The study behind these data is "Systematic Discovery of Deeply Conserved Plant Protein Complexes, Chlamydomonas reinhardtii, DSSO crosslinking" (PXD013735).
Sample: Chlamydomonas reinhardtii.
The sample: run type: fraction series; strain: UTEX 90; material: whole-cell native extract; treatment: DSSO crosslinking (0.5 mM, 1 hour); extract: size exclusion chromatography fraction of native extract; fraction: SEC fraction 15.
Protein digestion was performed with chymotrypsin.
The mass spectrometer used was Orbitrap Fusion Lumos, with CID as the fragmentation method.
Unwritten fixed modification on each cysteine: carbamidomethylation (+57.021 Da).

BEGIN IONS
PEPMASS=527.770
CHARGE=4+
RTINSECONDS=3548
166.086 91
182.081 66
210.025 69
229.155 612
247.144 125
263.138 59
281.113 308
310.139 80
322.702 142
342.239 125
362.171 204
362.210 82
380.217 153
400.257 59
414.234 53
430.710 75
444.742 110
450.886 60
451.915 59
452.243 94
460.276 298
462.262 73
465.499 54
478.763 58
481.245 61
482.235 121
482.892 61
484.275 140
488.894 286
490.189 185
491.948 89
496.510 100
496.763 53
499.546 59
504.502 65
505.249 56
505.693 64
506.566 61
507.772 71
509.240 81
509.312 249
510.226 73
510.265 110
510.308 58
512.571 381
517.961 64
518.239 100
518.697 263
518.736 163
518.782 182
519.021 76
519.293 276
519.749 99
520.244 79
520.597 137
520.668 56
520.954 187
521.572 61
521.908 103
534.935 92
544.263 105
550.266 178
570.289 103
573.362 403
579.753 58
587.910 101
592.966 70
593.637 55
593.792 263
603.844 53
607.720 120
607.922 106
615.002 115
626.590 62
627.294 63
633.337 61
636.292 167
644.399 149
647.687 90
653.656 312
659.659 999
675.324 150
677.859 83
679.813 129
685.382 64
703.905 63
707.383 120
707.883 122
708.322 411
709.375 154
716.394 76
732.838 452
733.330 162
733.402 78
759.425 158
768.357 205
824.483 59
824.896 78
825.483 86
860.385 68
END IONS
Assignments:
m/z 460.276: y4
m/z 573.362: y5
m/z 644.399: y6
m/z 322.702: y6^2+
m/z 759.425: y7
m/z 380.217: y7^2+
m/z 593.792: b11^2+
m/z 675.324: b12^2+
m/z 732.838: b13^2+
m/z 488.894: b13^3+
m/z 768.357: b14^2+
m/z 512.571: b14^3+
m/z 824.896: b15^2+
m/z 550.266: b15^3+
m/z 592.966: b16^3+
m/z 659.659: b18^3+
Plausible peptides:
1. AKGKPIMTDEDYDALKAEL [0.90]
PTMs: none; Elemental formula: C92H150N22O32S; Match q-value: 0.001; Stretches of unproven order: A1-D11, A17-E18